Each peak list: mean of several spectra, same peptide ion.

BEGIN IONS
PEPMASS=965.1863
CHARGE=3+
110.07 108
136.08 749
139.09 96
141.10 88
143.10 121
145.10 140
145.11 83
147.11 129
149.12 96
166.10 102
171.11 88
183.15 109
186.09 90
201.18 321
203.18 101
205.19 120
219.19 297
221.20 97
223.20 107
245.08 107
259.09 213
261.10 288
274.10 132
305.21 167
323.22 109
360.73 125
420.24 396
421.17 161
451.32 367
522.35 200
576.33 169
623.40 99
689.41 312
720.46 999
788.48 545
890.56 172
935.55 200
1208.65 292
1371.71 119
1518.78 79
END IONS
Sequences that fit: {"[iTRAQ8plex]-N[Deamidated]GVLVFTGDYFLDEQGLPTAK[iTRAQ8plex]": "99%"}
Mods: an iTRAQ 8-plex tag on the N-terminus, deamidation on N1 and an iTRAQ 8-plex tag on K21 | Formula: C119[13C]14H205N29[15N]2O40 | Monoisotopic mass: 2892.5370 Da | Share of listed intensity explained: 67% | Bond coverage: 13 of 20 | From protein: Protein YciN (yciN, P0AB61) | Residues: 40-60 | Order not shown by the fragments: G2-V3, T7-D9, L12-Q15, G16-L17
Marked peaks:
720.46  y4+
136.08  imm(Y)
788.48  b5+
420.24  b1+
451.32  y1+
689.41  b4+
1208.65  b9+
935.55  b6+
522.35  y2+
890.56  y6+
576.33  b3+
305.21  cleaved tag
421.17  int(FTGD)
274.10  int(TGD)
360.73  y4++
1371.71  b10+
245.08  int(DE)
623.40  y3+
186.09  int(QG)
171.11  int(GL)
1518.78  b11+

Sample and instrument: Sample species: Escherichia coli. Note that fragmentation was by HCD.